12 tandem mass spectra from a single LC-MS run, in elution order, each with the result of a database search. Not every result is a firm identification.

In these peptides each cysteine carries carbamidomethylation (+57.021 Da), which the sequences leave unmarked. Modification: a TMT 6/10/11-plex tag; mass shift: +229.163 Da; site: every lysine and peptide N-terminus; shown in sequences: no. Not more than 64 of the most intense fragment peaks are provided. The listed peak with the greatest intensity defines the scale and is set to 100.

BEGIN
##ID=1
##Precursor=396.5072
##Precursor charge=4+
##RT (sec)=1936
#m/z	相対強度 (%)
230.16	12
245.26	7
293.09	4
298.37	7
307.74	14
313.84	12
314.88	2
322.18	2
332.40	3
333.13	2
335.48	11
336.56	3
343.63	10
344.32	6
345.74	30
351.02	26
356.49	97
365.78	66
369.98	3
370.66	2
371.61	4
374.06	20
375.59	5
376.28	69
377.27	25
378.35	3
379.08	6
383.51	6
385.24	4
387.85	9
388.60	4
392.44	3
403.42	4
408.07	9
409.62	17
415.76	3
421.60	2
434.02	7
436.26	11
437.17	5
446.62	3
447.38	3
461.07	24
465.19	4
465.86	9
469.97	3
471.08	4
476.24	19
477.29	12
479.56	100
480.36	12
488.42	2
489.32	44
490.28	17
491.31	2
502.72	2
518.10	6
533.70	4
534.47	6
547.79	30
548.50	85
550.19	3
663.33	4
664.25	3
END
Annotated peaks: none
Candidates, best first: no reliable match
Observed mass: 1582.000 Da

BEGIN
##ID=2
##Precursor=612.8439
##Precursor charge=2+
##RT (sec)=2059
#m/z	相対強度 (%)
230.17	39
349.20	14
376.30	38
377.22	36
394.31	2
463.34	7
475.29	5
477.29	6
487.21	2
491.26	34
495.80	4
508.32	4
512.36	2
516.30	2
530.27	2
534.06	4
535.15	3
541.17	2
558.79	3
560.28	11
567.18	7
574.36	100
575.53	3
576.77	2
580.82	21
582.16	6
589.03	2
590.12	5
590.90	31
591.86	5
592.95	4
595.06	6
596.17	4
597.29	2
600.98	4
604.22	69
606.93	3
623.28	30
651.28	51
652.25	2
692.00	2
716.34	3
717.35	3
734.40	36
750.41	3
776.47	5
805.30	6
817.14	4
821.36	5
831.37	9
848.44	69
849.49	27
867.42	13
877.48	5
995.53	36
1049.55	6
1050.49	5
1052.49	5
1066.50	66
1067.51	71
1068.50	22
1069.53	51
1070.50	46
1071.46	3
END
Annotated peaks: none
Candidates, best first: no confident match
Observed mass: 1223.673 Da

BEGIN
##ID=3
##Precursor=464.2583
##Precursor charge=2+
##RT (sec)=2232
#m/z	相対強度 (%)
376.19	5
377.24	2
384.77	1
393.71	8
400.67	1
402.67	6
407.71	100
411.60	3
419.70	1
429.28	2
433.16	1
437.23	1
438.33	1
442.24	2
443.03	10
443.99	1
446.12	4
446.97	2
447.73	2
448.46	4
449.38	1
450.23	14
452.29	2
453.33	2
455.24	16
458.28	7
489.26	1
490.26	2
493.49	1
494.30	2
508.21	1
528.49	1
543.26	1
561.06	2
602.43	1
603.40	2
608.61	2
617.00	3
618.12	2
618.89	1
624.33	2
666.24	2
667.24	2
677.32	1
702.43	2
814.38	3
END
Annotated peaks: none
Candidates, best first: no confident match
Observed mass: 926.502 Da

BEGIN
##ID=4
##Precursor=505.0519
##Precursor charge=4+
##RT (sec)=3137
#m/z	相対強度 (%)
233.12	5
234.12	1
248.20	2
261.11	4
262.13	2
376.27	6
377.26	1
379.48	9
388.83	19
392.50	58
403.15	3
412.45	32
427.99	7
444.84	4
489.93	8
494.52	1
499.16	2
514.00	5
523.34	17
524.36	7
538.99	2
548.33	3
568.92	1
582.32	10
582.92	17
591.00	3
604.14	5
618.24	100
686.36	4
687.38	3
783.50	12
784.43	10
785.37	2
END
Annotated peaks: none
Candidates, best first: unknown
Observed mass: 2016.178 Da

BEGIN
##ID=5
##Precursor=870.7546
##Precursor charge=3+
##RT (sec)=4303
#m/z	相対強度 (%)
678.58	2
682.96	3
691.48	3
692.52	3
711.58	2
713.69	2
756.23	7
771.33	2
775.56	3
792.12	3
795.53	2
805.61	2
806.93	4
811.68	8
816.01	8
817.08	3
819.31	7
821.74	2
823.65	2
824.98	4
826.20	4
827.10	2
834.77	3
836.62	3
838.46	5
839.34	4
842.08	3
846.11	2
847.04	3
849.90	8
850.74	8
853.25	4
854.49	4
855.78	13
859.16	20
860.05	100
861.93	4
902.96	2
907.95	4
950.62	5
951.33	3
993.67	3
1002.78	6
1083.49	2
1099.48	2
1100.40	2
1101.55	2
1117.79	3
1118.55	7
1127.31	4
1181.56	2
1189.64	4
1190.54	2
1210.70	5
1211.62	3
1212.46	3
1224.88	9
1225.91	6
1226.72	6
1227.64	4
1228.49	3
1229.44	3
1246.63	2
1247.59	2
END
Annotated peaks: none
Candidates, best first: unknown
Observed mass: 2609.242 Da

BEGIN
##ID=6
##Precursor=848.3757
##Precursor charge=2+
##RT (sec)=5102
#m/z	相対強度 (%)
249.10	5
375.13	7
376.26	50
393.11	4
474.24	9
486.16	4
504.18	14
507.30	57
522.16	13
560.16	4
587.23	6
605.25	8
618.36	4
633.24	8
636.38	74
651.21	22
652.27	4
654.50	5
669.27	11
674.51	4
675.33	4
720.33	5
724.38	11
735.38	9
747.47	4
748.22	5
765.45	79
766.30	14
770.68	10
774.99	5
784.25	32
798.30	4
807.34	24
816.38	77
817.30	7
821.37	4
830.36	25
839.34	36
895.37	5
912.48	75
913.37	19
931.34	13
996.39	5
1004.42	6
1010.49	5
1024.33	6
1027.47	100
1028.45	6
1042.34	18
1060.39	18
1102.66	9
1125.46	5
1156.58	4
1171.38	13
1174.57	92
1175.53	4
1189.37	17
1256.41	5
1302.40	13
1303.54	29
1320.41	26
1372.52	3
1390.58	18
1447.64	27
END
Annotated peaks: none
Candidates, best first: no confident match
Observed mass: 1694.737 Da

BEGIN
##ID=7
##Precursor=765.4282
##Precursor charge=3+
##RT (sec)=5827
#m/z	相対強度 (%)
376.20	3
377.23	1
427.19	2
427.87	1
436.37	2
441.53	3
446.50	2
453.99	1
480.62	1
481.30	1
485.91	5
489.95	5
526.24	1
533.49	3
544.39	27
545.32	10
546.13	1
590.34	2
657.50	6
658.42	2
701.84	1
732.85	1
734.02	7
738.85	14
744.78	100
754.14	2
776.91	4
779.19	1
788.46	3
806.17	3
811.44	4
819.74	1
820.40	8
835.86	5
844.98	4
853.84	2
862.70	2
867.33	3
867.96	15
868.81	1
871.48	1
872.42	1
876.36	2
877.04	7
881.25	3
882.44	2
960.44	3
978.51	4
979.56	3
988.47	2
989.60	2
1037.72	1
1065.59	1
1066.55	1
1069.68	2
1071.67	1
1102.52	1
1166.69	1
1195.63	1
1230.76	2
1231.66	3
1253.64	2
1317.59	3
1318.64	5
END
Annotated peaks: none
Candidates, best first: unidentified
Observed mass: 2293.263 Da

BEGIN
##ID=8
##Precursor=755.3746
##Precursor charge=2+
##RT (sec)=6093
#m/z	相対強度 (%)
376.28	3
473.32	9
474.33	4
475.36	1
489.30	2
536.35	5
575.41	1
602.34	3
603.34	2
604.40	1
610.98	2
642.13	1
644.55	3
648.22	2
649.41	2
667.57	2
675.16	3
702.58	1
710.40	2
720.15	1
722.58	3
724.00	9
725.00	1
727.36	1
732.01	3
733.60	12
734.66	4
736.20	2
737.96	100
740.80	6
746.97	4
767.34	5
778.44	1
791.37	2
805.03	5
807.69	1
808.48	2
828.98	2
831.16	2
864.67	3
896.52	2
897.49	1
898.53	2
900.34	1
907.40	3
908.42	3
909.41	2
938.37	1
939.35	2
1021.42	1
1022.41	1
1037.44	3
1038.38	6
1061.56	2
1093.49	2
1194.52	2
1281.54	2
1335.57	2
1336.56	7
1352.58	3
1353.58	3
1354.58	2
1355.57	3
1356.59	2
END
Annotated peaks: none
Candidates, best first: no peptide assigned
Observed mass: 1508.735 Da

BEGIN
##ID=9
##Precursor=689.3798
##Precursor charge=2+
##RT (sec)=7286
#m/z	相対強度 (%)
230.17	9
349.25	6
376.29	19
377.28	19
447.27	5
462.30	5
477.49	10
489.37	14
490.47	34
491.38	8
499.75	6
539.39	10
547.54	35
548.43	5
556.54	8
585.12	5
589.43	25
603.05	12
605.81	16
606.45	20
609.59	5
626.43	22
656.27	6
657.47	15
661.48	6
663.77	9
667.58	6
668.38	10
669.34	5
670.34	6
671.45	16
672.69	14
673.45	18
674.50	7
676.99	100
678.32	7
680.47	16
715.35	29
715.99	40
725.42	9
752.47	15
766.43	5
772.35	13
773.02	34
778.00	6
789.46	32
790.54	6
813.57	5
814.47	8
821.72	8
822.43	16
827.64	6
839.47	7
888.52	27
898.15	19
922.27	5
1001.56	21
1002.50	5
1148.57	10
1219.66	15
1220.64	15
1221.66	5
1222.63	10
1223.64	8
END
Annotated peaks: none
Candidates, best first: no confident match
Observed mass: 1376.745 Da

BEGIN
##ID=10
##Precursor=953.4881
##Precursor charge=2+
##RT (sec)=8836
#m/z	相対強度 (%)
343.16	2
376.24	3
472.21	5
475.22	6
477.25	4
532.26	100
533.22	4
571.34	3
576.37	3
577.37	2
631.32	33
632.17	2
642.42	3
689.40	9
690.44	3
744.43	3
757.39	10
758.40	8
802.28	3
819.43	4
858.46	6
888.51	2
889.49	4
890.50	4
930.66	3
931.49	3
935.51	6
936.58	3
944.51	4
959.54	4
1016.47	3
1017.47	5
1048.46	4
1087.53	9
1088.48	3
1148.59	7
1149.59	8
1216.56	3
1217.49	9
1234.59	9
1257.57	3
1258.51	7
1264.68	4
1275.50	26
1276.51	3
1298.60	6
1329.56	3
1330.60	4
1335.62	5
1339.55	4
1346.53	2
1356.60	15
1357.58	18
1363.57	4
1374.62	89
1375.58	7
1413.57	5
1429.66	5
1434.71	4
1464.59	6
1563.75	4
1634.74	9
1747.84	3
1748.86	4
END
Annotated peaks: 376.24 is y1 +K; 689.40 is y4 +SEP; 1149.59 is y8; 1264.68 is y9 +D; 642.42 is b4; 757.39 is b5 +D; 959.54 is b7 +SD; 1217.49 is b9 +EE; 931.49 is a7; 944.51 is precursor-H2O++; 690.44 is y4 isotope
Candidates, best first:
* ALDIDSDEESEPK (tentative, 55%)
* LCENGNMNNVVTRR (speculative, 10%)
Different peptides fit this precursor.
Observed mass: 1904.962 Da

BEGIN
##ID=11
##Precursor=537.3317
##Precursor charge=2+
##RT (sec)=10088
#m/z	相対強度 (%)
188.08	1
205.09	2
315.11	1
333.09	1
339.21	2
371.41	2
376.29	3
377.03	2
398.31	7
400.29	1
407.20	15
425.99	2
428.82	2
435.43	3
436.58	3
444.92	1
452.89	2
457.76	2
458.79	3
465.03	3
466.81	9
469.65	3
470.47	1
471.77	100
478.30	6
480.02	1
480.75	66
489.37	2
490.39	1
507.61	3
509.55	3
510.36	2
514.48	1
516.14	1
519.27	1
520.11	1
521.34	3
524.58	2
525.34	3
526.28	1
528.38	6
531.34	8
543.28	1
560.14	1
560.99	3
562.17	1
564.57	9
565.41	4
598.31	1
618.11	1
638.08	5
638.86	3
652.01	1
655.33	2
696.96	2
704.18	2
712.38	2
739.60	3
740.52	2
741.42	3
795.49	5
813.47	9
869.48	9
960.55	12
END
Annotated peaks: none
Candidates, best first: no confident match
Observed mass: 1072.649 Da

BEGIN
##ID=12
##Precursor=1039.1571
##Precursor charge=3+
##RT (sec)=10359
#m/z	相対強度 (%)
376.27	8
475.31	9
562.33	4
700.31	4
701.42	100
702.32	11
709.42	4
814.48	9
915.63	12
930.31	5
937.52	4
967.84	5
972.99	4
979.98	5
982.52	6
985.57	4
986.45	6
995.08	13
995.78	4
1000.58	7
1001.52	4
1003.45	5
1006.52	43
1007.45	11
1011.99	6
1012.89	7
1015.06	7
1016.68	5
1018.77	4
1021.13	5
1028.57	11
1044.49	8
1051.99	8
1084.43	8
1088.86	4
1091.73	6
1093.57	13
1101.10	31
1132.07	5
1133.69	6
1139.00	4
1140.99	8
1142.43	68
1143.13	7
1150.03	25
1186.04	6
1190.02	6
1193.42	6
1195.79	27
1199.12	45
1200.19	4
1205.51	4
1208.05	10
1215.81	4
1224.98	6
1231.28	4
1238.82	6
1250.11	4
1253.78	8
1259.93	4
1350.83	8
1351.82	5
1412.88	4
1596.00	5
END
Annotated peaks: none
Candidates, best first: no peptide assigned
Observed mass: 3114.449 Da

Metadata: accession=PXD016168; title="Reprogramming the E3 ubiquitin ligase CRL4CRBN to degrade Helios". The sample is from Homo sapiens. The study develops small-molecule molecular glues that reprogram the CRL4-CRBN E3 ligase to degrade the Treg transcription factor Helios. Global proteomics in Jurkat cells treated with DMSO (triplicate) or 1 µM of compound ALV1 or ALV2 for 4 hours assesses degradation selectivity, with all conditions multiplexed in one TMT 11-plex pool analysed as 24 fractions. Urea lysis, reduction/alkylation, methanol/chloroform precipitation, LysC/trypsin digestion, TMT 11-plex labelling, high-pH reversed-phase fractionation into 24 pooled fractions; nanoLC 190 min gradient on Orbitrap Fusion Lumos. Experimental condition: run type: fraction series; strain: Jurkat; material: cells; health: T-cell acute lymphoblastic leukemia cell line; time: 4 hours; tmt channels: vehicle (DMSO) x3, ALV1 1 µM, ALV2 1 µM; fraction: 6. Proteolysis: trypsin. MS/MS on Orbitrap Fusion Lumos, fragmentation by CID. Fragment m/z values are accurate only to about 0.5.